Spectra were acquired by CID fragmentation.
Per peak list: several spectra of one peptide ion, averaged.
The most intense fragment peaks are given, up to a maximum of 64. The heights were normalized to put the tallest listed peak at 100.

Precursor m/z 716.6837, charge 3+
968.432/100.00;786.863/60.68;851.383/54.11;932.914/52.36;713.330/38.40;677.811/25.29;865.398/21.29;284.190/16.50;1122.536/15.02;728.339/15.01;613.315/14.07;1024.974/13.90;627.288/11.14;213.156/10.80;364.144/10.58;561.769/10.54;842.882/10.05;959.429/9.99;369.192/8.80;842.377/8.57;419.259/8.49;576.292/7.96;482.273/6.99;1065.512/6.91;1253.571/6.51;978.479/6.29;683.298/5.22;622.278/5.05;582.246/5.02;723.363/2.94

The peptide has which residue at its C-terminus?
R (arginine).

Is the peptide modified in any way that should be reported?
No.

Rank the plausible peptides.
VLAYEFATMGSLHDMLHGR (confidence 0.99)

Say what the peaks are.
- 369.192: y3
- 482.273: y4
- 613.315: y5
- 728.339: y6
- 865.398: y7
- 978.479: y8
- 1065.512: y9
- 1122.536: y10
- 561.769: y10^2+
- 1253.571: y11
- 627.288: y11^2+
- 677.811: y12^2+
- 713.330: y13^2+
- 786.863: y14^2+
- 851.383: y15^2+
- 932.914: y16^2+
- 622.278: y16^3+
- 968.432: y17^2+
- 1024.974: y18^2+
- 213.156: b2
- 284.190: b3
- 576.292: b5
- 723.363: b6
- 842.377: y15-18^2+
- 959.429: y17-18^2+
- 364.144: int. AYE
- 842.882: y15-18^2+ iso1